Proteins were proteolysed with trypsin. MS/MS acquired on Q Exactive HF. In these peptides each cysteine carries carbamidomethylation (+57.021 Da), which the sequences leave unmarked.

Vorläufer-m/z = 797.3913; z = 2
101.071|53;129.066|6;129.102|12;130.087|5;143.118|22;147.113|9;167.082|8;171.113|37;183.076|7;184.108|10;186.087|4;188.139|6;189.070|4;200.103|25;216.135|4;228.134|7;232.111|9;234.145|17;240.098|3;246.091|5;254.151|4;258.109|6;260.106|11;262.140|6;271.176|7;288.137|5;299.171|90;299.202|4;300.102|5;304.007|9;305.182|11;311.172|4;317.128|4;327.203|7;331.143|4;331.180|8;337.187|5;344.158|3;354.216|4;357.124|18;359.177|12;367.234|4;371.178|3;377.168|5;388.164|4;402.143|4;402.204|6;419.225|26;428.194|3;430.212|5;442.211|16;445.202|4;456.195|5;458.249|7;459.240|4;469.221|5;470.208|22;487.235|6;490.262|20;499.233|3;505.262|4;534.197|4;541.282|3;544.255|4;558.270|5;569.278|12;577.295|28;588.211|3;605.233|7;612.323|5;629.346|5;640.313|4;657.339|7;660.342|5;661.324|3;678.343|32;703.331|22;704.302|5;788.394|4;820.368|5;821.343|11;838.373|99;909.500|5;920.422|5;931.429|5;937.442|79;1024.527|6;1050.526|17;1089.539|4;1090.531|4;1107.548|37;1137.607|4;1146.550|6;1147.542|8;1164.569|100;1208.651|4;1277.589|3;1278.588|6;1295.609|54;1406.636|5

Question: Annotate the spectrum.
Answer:
147.113 → y1 +K
234.145 → y2 +S
305.182 → y3 +A
419.225 → y4 +N
490.262 → y5 +A
577.295 → y6 +S
678.343 → y7 +T
838.373 → y8 +C
937.442 → y9 +V
469.221 → y9++
1050.526 → y10 +L
1107.548 → y11 +G
1164.569 → y12 +G
1295.609 → y13 +M
171.113 → b2 +VA
299.171 → b3 +Q
430.212 → b4 +M
487.235 → b5 +G
544.255 → b6 +G
657.339 → b7 +L
129.102 → y1-H2O
130.087 → y1-NH3
216.135 → y2-H2O
820.368 → y8-H2O
821.343 → y8-NH3
920.422 → y9-NH3
1089.539 → y11-H2O
1090.531 → y11-NH3
1146.550 → y12-H2O
1147.542 → y12-NH3
1277.589 → y13-H2O
1278.588 → y13-NH3
1406.636 → y14-NH3
703.331 → y14-H2O++
470.208 → b5-NH3
640.313 → b7-NH3
143.118 → a2
271.176 → a3
459.240 → a5
629.346 → a7
186.087 → internal-AN
189.070 → internal-MG
200.103 → internal-AQ
228.134 → internal-GGL
232.111 → internal-QM-CO
246.091 → internal-MGG
260.106 → internal-QM
317.128 → internal-QMG
327.203 → internal-GGLV
331.143 → internal-AQM
344.158 → internal-SANA
359.177 → internal-MGGL
388.164 → internal-AQMG
101.071 → immonium Q

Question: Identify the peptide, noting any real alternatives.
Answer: VAQMGGLVCTSANASK
Certainty: 99%
Likely co-fragmented peptide: GAEQAIDKYIKDDK (2+), giving b2 129.066, b3 258.109, y2 262.140, y3 377.168, y4 505.262, y7 909.500, y8 1024.527, y10 1208.651